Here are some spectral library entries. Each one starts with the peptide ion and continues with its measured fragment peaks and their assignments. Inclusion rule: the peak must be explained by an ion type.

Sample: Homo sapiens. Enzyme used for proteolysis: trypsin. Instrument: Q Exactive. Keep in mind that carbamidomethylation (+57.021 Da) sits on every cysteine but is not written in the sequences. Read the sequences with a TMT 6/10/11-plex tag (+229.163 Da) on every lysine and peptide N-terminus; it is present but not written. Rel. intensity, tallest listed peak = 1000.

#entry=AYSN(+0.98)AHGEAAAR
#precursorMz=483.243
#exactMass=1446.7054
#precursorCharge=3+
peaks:
110.071; 1000 (immonium H)
112.087; 73 (immonium R-NH3)
136.076; 103 (immonium Y)
158.092; 124 (y1-NH3)
175.119; 231 (y1)
187.071; 81 (int(N(+0.98)A))
195.088; 53 (int(HG))
209.103; 63 (int(AH))
229.129; 89 (y2-NH3)
230.170; 423 (tag ion)
258.108; 115 (int(GEA))
273.212; 83 (a1)
300.166; 47 (y3-NH3)
301.207; 187 (b1)
356.180; 70 (y7++)
388.230; 169 (y4)
436.276; 58 (a2)
464.270; 145 (b2)
517.273; 69 (y5)
551.302; 123 (b3)
574.294; 549 (y6)
666.329; 491 (b4)
709.370; 61 (a5)
711.351; 53 (y7)
737.366; 158 (b5)
How sure: almost certain

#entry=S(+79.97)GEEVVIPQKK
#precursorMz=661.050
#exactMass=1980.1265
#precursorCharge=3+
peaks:
230.170; 1000 (tag ion)
376.275; 328 (y1)
479.826; 450 (y4++)
536.368; 79 (y5++)
536.870; 80 (y5++ 13C)
614.297; 200 (b4-H3PO4)
712.274; 202 (b4)
713.365; 193 (b5-H3PO4)
733.533; 99 (y2)
811.342; 181 (b5)
812.430; 217 (b6-H3PO4)
910.409; 83 (b6)
925.517; 81 (b7-H3PO4)
958.643; 634 (y4)
1071.728; 83 (y5)
How sure: almost certain

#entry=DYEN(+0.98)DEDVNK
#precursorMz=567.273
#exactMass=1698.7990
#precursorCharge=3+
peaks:
136.076; 235 (immonium Y)
227.066; 139 (int(EN(+0.98)-H2O))
230.170; 852 (tag ion)
231.061; 126 (int(N(+0.98)D))
245.077; 89 (int(EN(+0.98)))
345.196; 600 (b1)
360.103; 68 (int(EN(+0.98)D))
376.275; 655 (y1)
473.291; 250 (y2-NH3)
480.264; 238 (a2)
490.318; 1000 (y2)
508.260; 452 (b2)
589.385; 165 (y3)
609.307; 191 (a3)
637.302; 508 (b3)
704.415; 69 (y4)
734.318; 64 (b4-H2O)
752.328; 274 (b4)
849.347; 67 (b5-H2O)
867.355; 390 (b5)
1111.423; 211 (b7)
How sure: almost certain